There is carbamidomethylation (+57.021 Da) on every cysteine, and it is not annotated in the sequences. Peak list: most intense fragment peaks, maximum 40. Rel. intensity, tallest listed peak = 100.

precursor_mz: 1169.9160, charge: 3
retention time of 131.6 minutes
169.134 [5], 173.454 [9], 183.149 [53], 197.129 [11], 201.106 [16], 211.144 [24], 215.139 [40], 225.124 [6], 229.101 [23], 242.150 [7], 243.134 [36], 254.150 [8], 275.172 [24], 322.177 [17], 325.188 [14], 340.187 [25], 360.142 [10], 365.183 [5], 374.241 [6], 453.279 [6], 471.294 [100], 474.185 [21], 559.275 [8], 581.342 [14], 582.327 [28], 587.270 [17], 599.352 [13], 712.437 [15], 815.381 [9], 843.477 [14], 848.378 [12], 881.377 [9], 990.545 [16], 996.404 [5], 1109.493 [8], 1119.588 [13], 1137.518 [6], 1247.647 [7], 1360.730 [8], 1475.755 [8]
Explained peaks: y3 +GAK (275.172); y4 +V (374.241); y5 +P (471.294); y6 +Q (599.352); y7 +I (712.437); y8 +M (843.477); y9 +F (990.545); y10 +E (1119.588); y11 +Q (1247.647); y12 +L (1360.730); y13 +D (1475.755); b2 +EL (243.134); b3 +P (340.187); y6-17 (582.327); b2-18 (225.124); b3-18 (322.177); a2 (215.139); internal PV-28 (169.134); internal LP-28 (183.149); internal PV (197.129); internal PM-28 (201.106); internal LP (211.144); internal PM (229.101); internal LQ (242.150); internal PVG (254.150); internal QPV (325.188); internal PMM (360.142); internal PMMN (474.185); internal PMMNI (587.270)
Suggested sequence: ELPLPMMNILN(deam)GGAHADSAVDLQEFMIQPVGAK
Reliability: toss-up
Competing matches: ELPLPMMN(deam)ILNGGAHADSAVDLQEFMIQPVGAK (long shot)
Observed mass: 3506.726 Da

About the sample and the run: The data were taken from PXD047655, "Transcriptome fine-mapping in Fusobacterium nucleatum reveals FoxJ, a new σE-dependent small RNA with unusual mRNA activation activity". Source species: Fusobacterium nucleatum subsp. nucleatum ATCC 23726. Sample conditions: strain: ATCC 23726; material: cells; genome: NZ_CP028109.1. Cleaved with trypsin. Mass spectrometer: Orbitrap Fusion. Fragmentation method: HCD.